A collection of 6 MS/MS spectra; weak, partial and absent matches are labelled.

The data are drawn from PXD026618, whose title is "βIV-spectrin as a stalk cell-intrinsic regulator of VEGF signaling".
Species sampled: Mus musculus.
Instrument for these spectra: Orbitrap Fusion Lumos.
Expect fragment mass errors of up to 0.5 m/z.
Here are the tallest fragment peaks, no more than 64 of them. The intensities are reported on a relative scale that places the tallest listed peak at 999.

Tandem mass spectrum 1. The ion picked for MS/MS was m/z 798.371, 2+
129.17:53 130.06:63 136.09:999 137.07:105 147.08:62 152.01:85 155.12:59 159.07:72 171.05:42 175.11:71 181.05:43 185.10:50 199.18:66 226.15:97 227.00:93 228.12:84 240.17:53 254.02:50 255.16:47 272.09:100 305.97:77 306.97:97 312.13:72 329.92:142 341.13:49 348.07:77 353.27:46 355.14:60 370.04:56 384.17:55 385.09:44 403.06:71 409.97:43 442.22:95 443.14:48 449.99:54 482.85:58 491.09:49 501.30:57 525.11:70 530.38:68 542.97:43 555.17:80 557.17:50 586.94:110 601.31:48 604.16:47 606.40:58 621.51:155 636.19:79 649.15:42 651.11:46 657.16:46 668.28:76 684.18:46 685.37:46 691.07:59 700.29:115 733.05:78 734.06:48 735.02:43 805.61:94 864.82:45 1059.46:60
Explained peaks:
- y1, 175.11
- y2, 272.09
- y4, 442.22
- y5, 555.17
- y6, 668.28
- y7, 805.61
- b2, 159.07
- y2-H2O, 254.02
- y10-H3PO4, 1059.46
- y11-H3PO4++, 586.94
- b4-H3PO4, 341.13
- b11-H3PO4++, 557.17
Putative peptide: SAS[Phospho]LGS[Phospho]QHLLGLPR
Certainty: strong, 90%
Other candidates: S[Phospho]ASLGS[Phospho]QHLLGLPR [very weak, 10%]
The peaks do not settle the modification site.

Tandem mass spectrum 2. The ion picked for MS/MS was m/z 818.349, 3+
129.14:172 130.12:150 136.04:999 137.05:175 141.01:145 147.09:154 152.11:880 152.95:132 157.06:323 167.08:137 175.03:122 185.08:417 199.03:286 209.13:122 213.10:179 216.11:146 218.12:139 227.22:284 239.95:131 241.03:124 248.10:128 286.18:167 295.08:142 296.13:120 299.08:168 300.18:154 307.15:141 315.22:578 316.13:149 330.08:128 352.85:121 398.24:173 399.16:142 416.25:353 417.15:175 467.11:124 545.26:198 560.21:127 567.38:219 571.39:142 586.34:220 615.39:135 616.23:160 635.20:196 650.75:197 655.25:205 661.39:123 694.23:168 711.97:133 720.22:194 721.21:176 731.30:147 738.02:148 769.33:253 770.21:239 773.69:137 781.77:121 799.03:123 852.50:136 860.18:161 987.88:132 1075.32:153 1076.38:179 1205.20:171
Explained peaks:
- y1, 147.09
- y2, 218.12
- y3, 315.22
- y4, 416.25
- y5, 545.26
- y6, 616.23
- y7, 731.30
- b2, 185.08
- b3, 286.18
- y1-H2O, 129.14
- y4-H2O, 398.24
- b2-H2O, 167.08
- a2, 157.06
Putative peptide: ALTPDS[Phospho]ASSGANPESQEDAETPAK
Certainty: very weak, 30%
Other candidates: ALTPDSAS[Phospho]SGANPESQEDAETPAK [very weak, 20%]; ALTPDSASSGANPES[Phospho]QEDAETPAK [very weak, 20%]; ALTPDSASS[Phospho]GANPESQEDAETPAK [very weak, 15%]
The peaks do not settle the modification site.

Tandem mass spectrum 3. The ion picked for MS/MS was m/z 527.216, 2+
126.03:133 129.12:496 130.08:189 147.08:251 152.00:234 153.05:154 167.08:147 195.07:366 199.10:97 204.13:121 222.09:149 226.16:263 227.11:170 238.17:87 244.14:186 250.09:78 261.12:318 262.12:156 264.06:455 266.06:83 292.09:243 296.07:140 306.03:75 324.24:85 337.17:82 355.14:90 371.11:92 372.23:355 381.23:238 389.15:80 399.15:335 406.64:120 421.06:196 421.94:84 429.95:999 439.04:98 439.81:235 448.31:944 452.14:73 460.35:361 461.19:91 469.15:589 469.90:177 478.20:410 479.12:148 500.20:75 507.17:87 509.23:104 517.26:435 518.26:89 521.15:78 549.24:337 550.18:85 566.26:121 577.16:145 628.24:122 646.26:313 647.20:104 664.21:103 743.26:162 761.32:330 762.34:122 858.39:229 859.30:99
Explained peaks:
- y1, 147.08
- y2, 261.12
- y3, 389.15
- y4, 460.35
- y5, 517.26
- y6, 646.26
- y7, 743.26
- y7++, 372.23
- y1-H2O, 129.12
- y2-NH3, 244.14
- y5-NH3, 500.20
- y6-H2O, 628.24
- prec-H3PO4++, 478.20
- y4 isotope, 461.19
Putative peptide: [Acetyl]-TS[Phospho]PEGAQNK
Certainty: strong, 95%

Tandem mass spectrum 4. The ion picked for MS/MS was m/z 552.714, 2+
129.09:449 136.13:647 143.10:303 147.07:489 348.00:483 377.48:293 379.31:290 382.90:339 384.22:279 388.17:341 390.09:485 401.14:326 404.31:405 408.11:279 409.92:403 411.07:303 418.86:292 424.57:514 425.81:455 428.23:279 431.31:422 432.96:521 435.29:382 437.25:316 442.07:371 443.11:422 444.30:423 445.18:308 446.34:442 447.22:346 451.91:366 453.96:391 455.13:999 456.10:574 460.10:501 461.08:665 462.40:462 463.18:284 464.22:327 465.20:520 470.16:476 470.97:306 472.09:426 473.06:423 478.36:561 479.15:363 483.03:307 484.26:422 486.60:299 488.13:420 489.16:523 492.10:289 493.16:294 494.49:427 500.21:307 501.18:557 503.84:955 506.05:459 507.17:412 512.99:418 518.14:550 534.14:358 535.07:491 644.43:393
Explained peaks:
- y1, 147.07
- y4, 478.36
- prec-H3PO4++, 503.84
Putative peptide: S[Phospho]RSESDSEK
Certainty: moderate, 65%
Other candidates: SRSES[Phospho]DSEK [very weak, 15%]
The peaks do not settle the modification site.

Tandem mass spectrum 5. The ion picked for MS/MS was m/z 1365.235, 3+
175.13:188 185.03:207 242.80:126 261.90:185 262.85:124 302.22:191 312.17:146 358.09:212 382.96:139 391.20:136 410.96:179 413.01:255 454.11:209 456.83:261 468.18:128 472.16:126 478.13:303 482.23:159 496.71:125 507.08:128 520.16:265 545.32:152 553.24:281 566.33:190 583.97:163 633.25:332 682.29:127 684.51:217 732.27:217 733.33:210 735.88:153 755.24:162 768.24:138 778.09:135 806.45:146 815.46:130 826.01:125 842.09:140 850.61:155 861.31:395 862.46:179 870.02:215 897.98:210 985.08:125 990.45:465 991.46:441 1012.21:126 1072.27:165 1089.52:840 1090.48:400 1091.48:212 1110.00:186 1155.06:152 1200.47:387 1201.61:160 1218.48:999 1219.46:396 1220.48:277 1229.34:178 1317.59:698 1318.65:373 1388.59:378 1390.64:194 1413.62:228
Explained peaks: -
Putative peptide: unidentified

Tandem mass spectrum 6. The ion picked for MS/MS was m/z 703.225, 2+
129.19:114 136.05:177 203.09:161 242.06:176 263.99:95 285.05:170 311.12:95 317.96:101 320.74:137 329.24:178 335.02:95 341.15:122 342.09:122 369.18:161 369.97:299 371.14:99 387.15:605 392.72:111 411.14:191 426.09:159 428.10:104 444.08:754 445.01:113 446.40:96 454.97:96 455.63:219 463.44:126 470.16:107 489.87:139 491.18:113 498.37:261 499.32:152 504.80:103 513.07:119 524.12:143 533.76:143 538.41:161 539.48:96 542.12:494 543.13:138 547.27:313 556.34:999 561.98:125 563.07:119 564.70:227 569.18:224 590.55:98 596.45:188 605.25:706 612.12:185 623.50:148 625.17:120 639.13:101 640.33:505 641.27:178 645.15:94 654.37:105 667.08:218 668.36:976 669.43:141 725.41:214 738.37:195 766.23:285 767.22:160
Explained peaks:
- b2, 285.05
- b3, 342.09
- b6, 667.08
- b7, 766.23
- y2-H3PO4, 203.09
- y3-H3PO4, 317.96
- y5-H3PO4, 542.12
- b4-H3PO4, 411.14
- b4-H2O, 491.18
- b6-H3PO4, 569.18
- b7-H3PO4, 668.36
- b8-H3PO4, 725.41
- prec-H3PO4++, 654.37
- y5-H3PO4 isotope, 543.13
- b7-H3PO4 isotope, 669.43
- b7 isotope, 767.22
Putative peptide: RKGS[Phospho]SAVGS[Phospho]DS[Phospho]D
Certainty: moderate, 75%
Other candidates: RKGSS[Phospho]AVGS[Phospho]DS[Phospho]D [very weak, 25%]
The peaks do not settle the modification site.